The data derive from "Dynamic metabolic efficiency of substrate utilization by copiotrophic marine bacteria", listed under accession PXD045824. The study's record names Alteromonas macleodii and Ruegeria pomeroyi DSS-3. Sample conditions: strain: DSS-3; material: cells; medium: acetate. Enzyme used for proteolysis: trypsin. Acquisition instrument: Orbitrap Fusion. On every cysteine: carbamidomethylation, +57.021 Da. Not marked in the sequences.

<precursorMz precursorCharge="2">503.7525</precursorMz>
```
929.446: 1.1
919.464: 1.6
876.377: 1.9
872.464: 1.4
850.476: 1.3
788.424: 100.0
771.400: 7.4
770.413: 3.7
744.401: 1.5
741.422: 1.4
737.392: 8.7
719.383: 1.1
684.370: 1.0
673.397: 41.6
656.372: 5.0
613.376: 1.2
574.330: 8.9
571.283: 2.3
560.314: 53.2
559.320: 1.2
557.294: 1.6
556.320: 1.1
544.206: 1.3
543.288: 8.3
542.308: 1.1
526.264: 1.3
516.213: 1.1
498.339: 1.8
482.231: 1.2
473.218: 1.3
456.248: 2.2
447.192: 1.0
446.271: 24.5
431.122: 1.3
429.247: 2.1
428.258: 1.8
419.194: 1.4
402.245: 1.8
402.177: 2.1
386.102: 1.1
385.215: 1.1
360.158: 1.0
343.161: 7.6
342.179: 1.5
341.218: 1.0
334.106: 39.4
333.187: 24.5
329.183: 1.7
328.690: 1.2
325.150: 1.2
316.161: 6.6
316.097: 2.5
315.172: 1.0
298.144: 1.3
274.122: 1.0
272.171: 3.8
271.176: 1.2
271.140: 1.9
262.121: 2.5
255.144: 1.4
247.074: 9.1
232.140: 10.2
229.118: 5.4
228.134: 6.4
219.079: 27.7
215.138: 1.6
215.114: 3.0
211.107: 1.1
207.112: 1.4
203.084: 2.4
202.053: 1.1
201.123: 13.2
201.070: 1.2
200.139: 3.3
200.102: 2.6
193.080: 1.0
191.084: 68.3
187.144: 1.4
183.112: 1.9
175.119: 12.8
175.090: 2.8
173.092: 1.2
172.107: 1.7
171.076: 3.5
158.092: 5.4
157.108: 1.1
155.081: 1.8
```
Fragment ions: 175.119 -> y1, 232.140 -> y2, 333.187 -> y3, 446.271 -> y4, 560.314 -> y5, 673.397 -> y6, 788.424 -> y7, 919.464 -> y8, 219.079 -> b2, 334.106 -> b3, 447.192 -> b4, 157.108 -> y1-H2O, 158.092 -> y1-NH3, 215.114 -> y2-NH3, 316.161 -> y3-NH3, 428.258 -> y4-H2O, 429.247 -> y4-NH3, 542.308 -> y5-H2O, 543.288 -> y5-NH3, 656.372 -> y6-NH3, 328.690 -> y6-NH3++, 770.413 -> y7-H2O, 771.400 -> y7-NH3, 201.070 -> b2-H2O, 316.097 -> b3-H2O, 544.206 -> b5-NH3, 191.084 -> a2, 419.194 -> a4, 187.144 -> LT-CO internal, 200.139 -> LN-CO internal, 201.123 -> DL-CO internal, 215.138 -> LT internal, 228.134 -> LN internal, 229.118 -> DL internal, 247.074 -> MD internal, 329.183 -> NLT internal, 341.218 -> LNL internal, 343.161 -> DLN internal, 360.158 -> MDL internal, 456.248 -> DLNL internal
Candidate: SMDLNLTGR 0.99
Chemical formula: C40H71N13O15S
Precursor mass error: -0.9 ppm
Share of listed intensity explained: 85%
Bond coverage: 8 of 8
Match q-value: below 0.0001
Protein: enoyl-CoA hydratase (SPO0147, Q5LWT8)
Residues: 156-164
Organism: Ruegeria pomeroyi